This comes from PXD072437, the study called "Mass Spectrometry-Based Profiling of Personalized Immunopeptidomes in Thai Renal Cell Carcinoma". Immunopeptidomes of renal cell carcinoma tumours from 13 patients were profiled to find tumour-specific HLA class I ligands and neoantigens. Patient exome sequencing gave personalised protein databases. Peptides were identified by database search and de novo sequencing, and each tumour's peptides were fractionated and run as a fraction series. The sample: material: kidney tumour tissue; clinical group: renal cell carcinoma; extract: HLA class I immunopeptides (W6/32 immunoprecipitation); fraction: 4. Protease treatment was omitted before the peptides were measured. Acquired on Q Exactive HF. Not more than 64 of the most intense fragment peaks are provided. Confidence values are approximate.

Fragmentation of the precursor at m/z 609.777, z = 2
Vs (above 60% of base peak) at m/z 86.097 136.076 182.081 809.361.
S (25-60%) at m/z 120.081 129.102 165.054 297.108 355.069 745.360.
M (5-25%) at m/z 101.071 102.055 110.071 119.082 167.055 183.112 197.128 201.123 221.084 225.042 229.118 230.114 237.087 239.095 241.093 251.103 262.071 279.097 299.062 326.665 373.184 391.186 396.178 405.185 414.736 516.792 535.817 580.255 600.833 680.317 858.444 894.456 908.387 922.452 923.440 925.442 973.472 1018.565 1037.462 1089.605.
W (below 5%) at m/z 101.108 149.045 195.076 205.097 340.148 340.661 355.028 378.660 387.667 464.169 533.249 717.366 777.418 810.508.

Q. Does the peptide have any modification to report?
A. Yes. Modification list: oxidation on M4.

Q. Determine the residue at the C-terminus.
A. Tyrosine [Y].

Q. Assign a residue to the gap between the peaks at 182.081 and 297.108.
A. Gap 115.027: aspartate (D), residue mass 115.027.

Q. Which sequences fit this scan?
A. TQRM[+15.9949]FEIDY
Estimated confidence: firm, 99%
Runners-up: none

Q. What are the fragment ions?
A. 86.097: Imm-L/I, 101.071: Imm-Q, 102.055: Imm-E, 120.081: Imm-F, 136.076: Imm-Y, 182.081: y1, 201.123: internal ID-CO, 229.118: internal ID, 230.114: b2, 279.097: y2-H2O, 297.108: y2, 340.661: b5++, 396.178: b6-H2O++, 405.185: b6++, 533.249: b4, 580.255: internal RM[+15.9949]FE, 680.317: b5, 745.360: b6-CH4SO, 809.361: b6, 858.444: b7-CH4SO, 894.456: a7, 922.452: b7, 923.440: b7 iso1, 925.442: y7-CH4SO, 973.472: b8-CH4SO, 1037.462: b8

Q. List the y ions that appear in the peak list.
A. y1 and y2.

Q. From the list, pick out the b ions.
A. b2, b4, b5, b6, b7 and b8.